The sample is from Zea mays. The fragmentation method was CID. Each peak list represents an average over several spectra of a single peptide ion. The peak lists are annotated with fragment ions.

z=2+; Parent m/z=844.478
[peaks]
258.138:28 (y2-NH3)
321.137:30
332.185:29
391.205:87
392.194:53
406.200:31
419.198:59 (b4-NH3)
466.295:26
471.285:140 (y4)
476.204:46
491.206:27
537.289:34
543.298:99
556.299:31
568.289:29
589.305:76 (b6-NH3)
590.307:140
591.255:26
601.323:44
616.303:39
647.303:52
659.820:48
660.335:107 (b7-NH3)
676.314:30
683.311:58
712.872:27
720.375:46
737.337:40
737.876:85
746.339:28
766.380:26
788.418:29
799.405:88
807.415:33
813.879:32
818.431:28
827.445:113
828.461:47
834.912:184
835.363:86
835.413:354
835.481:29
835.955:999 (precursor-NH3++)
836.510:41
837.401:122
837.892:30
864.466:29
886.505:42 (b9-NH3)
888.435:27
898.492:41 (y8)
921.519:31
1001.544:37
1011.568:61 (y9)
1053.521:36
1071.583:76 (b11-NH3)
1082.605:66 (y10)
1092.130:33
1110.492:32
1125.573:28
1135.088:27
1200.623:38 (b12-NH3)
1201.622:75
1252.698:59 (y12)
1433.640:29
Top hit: QAHVGIALLNAEPVQK, probable
Modified residues: none; Explained intensity: 39%; Bond coverage: 5 of 15; Order not fixed by the main ion series: Q1-V4, G5-I6, L9-E12, P13-K16